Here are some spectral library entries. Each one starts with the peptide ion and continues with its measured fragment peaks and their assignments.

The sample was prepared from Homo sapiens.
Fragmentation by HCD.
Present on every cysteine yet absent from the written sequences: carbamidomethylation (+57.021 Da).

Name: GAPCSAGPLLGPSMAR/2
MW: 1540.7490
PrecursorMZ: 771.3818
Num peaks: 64
110.0716 10
115.0864 18
120.0806 20
129.1020 15
136.0754 23
147.1126 7
173.1280 8
175.1183 13 y1+
188.0698 15
199.1433 7
201.1229 10
203.0839 4 internal-MA
205.0961 17
214.1180 9
215.1023 7
215.1386 8
217.1173 4
225.0977 4
226.1182 12 b3+
227.1382 9
230.0949 28 internal-PC-CO
235.1429 7
254.1126 9
258.0895 62 internal-PC
263.1380 8
276.1331 16
284.1229 13
302.1345 7
317.1268 7
327.1118 4 internal-PCS-H2O
345.1207 19 internal-PCS
397.2065 11
398.1470 9
413.2377 10
416.1581 21 internal-APCS
473.1815 13 b5+
526.3215 12
539.2781 4
544.2167 7 b6+
561.2823 19 y5+
618.3010 94 y6+
644.3696 9
669.3922 25
698.3450 8 y14-H2O++
707.3488 100 y14++
731.3884 38 y7+
796.3955 10
820.4653 6
820.9730 7
878.4642 7
890.4188 11
892.4213 8
941.5209 78 y9+
949.3341 4
998.5425 91 y10+
1021.4582 4
1052.5389 10
1069.5785 37 y11+
1105.5262 7
1126.5269 8
1156.6106 65 y12+
1167.5692 8
1314.6626 5
1316.6444 14 y13+
Match confidence: confident, 99%

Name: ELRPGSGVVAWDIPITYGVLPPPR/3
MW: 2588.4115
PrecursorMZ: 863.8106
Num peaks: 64
183.1486 15 internal-IP-CO
211.1432 11 internal-IP
285.0862 7
294.1797 10 internal-PIT-H2O
302.1138 14 internal-WD
312.1903 10 internal-PIT
325.1847 3
327.2009 7 internal-GVVA
369.2227 9 y3+
373.1481 11 internal-AWD
399.2319 7 b3+
448.2511 6 b9++
449.2468 6 y4-NH3+
466.2756 100 y4+
483.7758 5 b10++
484.2728 7
508.2862 3
509.3029 6
538.2947 4
576.8105 9 b11++
579.3609 24 y5+
605.3488 9 y11++
631.3373 3 internal-PITYGV
634.3185 3 b12++
634.8265 6
678.4307 11 y6+
690.8637 7 b13++
735.4467 26 y7+
739.3892 3 b14++
755.3967 5
778.4127 6 b8-H2O+
796.4288 15 b8+
811.8844 3
860.4312 3
860.9379 10
865.4693 7
869.4130 3
895.4944 17 b9+
898.5099 19 y8+
901.4784 3
942.5114 3
948.5067 3
957.4907 3
958.4781 9
966.5314 29 b10+
968.9845 8
969.4917 11
999.5536 29 y9+
1015.5700 9
1073.5582 3
1085.5665 13
1112.6370 9 y10+
1138.5912 3
1152.6168 5 b11+
1209.6954 100 y11+
1249.6385 3 b12-H2O+
1255.6731 3
1267.6371 61 b12+
1288.6484 9
1322.7688 3 y12+
1380.7239 37 b13+
1438.7966 3
1590.8413 3 b15+
1692.9451 3
Match confidence: confident, 99%

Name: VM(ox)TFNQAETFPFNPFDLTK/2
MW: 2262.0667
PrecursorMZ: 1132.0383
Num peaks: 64
166.0858 26
183.1483 7
197.1275 7
199.1071 8
227.1015 15
243.1082 11 internal-NQ
247.1105 27 b2+
248.1592 7 y2+
249.0891 8 internal-M(ox)T
260.1592 10
330.1458 13 b3-H2O+
348.1562 16 b3+
359.1692 11 internal-PFN
360.1537 12 internal-PFD
361.2439 8 y3+
373.2081 12
385.1272 10
470.2186 7
476.2707 11 y4+
477.2145 7 b4-H2O+
498.2126 12
536.2659 8
553.2614 7
609.2706 8 b5+
684.3571 7
709.3212 7
718.3165 13 internal-PFNPFD
720.3970 67 y6+
737.3309 11 b6+
791.3439 8 b7-NH3+
792.3524 8
808.3719 8 b7+
831.4022 7
834.4343 21 y7+
852.3901 7
877.9473 10
895.4017 11
941.4915 23
981.4924 9 y8+
1061.5352 7 y9-NH3+
1078.5536 100 y9+
1095.5282 10
1096.0469 10
1198.6382 7
1225.6198 31 y10+
1238.5692 10
1285.6598 17
1326.6670 34 y11+
1434.6754 7
1435.7069 8
1437.6980 8 y12-H2O+
1452.6910 8
1455.7024 27 y12+
1475.1284 10
1476.1257 17
1508.7223 10 y13-H2O+
1512.7766 7
1526.7511 33 y13+
1624.8298 15
1637.7770 14 y14-NH3+
1654.7883 11 y14+
1768.8689 14 y15+
1770.8384 9
1859.9426 7
Match confidence: confident, 99%